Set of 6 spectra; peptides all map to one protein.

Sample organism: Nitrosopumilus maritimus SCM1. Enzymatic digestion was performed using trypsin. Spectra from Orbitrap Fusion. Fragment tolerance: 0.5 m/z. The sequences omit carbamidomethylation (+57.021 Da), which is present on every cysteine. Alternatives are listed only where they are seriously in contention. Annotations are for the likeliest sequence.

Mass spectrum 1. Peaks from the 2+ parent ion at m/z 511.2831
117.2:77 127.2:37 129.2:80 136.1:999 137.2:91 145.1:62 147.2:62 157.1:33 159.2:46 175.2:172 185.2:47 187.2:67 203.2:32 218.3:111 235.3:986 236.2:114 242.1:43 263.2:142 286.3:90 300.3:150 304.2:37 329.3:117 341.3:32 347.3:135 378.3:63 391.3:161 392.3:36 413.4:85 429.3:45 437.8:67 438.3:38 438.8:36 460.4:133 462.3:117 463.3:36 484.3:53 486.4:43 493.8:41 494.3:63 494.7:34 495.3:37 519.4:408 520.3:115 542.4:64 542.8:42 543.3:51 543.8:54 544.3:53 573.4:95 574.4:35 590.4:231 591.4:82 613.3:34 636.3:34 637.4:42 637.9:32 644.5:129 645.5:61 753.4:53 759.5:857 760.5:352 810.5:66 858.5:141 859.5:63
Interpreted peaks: y1+ +K = 147.2; y2+ +A = 218.3; y3+ +E = 347.3; y4+ +I = 460.4; y5+ +L = 573.4; y6+ +A = 644.5; y7+ +D = 759.5; y8+ +V = 858.5; b2+ +YV = 263.2; b3+ +D = 378.3; y1-H2O+ = 129.2; y3-H2O+ = 329.3; b5-H2O+ = 544.3; a2+ = 235.3; y5+ iso1 = 574.4; y6+ iso1 = 645.5; y7+ iso1 = 760.5; y8+ iso1 = 859.5
Leading candidate: YVDALIEAK - 99%

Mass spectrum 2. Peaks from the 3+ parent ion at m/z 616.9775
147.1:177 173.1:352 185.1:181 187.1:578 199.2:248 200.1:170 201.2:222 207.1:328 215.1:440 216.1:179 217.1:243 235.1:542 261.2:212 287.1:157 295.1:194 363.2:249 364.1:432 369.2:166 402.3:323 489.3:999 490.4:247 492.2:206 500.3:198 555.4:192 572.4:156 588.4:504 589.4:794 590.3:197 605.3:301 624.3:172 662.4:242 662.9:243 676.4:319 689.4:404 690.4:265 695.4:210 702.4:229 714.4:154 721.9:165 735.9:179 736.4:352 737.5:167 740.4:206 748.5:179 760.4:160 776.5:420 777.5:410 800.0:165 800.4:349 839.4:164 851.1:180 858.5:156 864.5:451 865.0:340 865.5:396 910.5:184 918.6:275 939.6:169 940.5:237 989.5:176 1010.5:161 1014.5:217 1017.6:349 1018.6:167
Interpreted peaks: y3++ +LGR = 173.1; y4+ +G = 402.3; y5+ +S = 489.3; y6+ +V = 588.4; y7+ +T = 689.4; y8+ +S = 776.5; y9+ +Y = 939.6; y10+ +A = 1010.5; b2+ +AY = 235.1; b3+ +E = 364.1; b5+ +IF = 624.3; b7+ +SQ = 839.4; b8+ +A = 910.5; y2-NH3+ = 215.1; b2-H2O+ = 217.1; b15-H2O++ = 800.4; a2+ = 207.1; y5+ iso1 = 490.4
Leading candidate: AYEIFSQAYSTVSGLGR - 99%

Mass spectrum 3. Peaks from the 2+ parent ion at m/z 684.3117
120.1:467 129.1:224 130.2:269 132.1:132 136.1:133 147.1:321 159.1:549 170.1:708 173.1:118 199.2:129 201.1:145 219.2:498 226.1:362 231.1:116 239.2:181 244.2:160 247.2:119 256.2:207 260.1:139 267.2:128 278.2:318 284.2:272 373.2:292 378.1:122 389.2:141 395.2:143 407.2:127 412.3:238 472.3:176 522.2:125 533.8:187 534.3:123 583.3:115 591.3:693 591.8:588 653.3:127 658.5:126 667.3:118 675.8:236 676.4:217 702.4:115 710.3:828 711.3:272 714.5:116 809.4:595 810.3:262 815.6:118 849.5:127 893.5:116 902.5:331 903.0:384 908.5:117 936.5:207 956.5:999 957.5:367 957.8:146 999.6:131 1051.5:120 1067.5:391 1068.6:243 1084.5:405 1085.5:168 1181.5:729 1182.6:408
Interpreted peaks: y1+ +K = 147.1; y2+ +M = 278.2; y3+ +E = 407.2; y4+ +D = 522.2; y5+ +M = 653.3; y6+ +G = 710.3; y7+ +V = 809.4; y8+ +F = 956.5; y9+ +Q = 1084.5; y10+ +P = 1181.5; y10++ = 591.3; b2+ +WP = 284.2; b3+ +Q = 412.3; b5+ +FV = 658.5; y1-H2O+ = 129.1; y1-NH3+ = 130.2; y2-H2O+ = 260.1; y3-H2O+ = 389.2; b3-NH3+ = 395.2; a2+ = 256.2; imm(F) = 120.1; y6+ iso1 = 711.3; y7+ iso1 = 810.3; y8+ iso1 = 957.5; y9+ iso1 = 1085.5; y10+ iso1 = 1182.6
Leading candidate: WPQFVGMDEMK - 99%

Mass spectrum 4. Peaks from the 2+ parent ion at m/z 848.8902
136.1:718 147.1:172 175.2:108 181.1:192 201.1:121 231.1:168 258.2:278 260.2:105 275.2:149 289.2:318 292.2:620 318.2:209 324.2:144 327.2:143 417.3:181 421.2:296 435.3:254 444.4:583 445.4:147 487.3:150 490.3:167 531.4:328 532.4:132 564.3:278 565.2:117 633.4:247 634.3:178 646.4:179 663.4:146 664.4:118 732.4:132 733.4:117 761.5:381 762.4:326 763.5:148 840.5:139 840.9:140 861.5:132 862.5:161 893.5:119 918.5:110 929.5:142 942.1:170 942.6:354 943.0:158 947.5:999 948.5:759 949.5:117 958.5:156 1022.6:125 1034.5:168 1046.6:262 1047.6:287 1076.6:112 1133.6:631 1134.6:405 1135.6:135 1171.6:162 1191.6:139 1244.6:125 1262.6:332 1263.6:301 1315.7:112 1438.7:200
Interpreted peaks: y1+ +K = 147.1; y2+ +L = 260.2; y4+ +PS = 444.4; y5+ +S = 531.4; y6+ +D = 646.4; y7+ +D = 761.5; y8+ +W = 947.5; y9+ +V = 1046.6; y10+ +S = 1133.6; y11+ +E = 1262.6; b3+ +[+42.0106]-TYQ = 435.3; b4+ +E = 564.3; y8-H2O+ = 929.5; y11-H2O+ = 1244.6; b2-H2O+ = 289.2; b3-H2O+ = 417.3; b5-H2O+ = 633.4; b6-H2O+ = 732.4; b7-H2O+ = 918.5; b8-NH3+ = 1034.5; imm(Y) = 136.1; y4+ iso1 = 445.4; y5+ iso1 = 532.4; b4+ iso1 = 565.2; y8+ iso1 = 948.5; y10+ iso1 = 1134.6; y11+ iso1 = 1263.6
Leading candidate: [+42.0106]-TYQESVWDDSPSLK - 99%

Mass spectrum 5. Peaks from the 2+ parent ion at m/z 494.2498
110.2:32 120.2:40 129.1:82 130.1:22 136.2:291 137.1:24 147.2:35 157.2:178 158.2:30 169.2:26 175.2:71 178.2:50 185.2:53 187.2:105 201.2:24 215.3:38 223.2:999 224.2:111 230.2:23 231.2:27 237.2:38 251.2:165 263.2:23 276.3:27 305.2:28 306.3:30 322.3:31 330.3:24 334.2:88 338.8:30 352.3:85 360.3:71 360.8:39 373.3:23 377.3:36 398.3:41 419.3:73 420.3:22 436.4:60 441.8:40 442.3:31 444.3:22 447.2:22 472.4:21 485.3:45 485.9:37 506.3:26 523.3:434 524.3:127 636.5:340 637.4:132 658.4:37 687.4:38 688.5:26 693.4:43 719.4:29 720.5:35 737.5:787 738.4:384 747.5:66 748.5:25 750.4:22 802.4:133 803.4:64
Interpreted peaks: y1+ +R = 175.2; y2+ +F = 322.3; y3+ +N = 436.4; y4+ +S = 523.3; y5+ +L = 636.5; y6+ +T = 737.5; b2+ +SY = 251.2; b3+ +T = 352.3; y1-H2O+ = 157.2; y2-NH3+ = 305.2; y3-NH3+ = 419.3; y6-H2O+ = 719.4; y6-NH3+ = 720.5; b3-H2O+ = 334.2; b4-H2O+ = 447.2; a2+ = 223.2; imm(F) = 120.2; imm(Y) = 136.2; y3-NH3+ iso1 = 420.3; y4+ iso1 = 524.3; y5+ iso1 = 637.4; y6+ iso1 = 738.4
Leading candidate: SYTLSNFR - 99%

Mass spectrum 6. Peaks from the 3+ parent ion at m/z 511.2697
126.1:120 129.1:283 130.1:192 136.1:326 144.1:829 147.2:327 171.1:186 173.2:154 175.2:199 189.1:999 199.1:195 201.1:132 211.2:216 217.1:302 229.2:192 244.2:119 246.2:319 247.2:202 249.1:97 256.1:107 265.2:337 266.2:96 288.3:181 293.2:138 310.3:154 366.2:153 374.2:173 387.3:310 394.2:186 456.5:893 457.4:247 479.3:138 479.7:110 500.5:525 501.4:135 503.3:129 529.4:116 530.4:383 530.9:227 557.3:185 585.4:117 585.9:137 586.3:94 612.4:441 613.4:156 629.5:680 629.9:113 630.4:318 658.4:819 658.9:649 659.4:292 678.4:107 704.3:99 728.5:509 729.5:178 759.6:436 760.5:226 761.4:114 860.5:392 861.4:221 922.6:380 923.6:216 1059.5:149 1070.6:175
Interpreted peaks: y1+ +K = 147.2; y2+ +V = 246.2; y4+ +PL = 456.5; y6+ +GV = 612.4; y7+ +F = 759.6; y8+ +Y = 922.6; y9++ +H = 530.4; y11++ +AQ = 629.9; y12++ +G = 658.4; b2+ +DT = 217.1; b7++ = 387.3; b2-H2O+ = 199.1; b3-H2O+ = 256.1; a2+ = 189.1; y9+ or b10-NH3+ = 1059.5; imm(Y) = 136.1; y4+ iso1 = 457.4; y6+ iso1 = 613.4; y7+ iso1 = 760.5; y8+ iso1 = 923.6
Leading candidate: DTGAQHYFGVPLVK - 99%

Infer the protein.
Lysine 2,3-aminomutase related protein (Nmar_1772, A9A3W8).

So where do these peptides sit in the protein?
TYQESVWDDSPSLK (2-15), SYTLSNFR (16-23), WPQFVGMDEMK (164-174), YVDALIEAK (214-222), DTGAQHYFGVPLVK (336-349), AYEIFSQAYSTVSGLGR (350-366).

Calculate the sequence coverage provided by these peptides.
Residue count: 73 covered of 448 total (16%).